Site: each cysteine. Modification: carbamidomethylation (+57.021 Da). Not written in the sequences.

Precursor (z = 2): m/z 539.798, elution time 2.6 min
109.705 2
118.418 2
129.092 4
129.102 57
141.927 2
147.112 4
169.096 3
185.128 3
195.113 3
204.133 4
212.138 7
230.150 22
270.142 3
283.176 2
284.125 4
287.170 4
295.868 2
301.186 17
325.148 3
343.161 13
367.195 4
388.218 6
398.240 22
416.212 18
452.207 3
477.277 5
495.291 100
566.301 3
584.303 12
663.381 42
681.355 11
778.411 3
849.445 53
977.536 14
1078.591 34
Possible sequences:
1) TKGEPAPPPGK	very high
Elemental formula: C48H79N13O15; Monoisotopic mass: 1077.5819 Da; Backbone bonds with an ion: 9 of 10; Residues the ladder does not order: P5-A6
Peak annotations: 495.291: y5, 129.102: y1-H2O, 849.445: y9, 663.381: y7, 1078.591: parent, 230.150: b2, 398.240: y4, 416.212: b4, 301.186: y3, 977.536: y10, 584.303: b6, 681.355: b7, 212.138: b2-H2O, 388.218: a4, 287.170: b3, 204.133: y2, 147.112: y1, 284.125: internal GEP, 270.142: b3-NH3, 195.113: internal PP, 778.411: b8, 169.096: internal PA, 283.176: y3-H2O

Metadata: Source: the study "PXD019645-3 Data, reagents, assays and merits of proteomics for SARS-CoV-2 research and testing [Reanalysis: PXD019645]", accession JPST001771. Sample conditions: material: cells. Enzymatic digestion was performed using trypsin. Analysis was carried out on Orbitrap Fusion Lumos.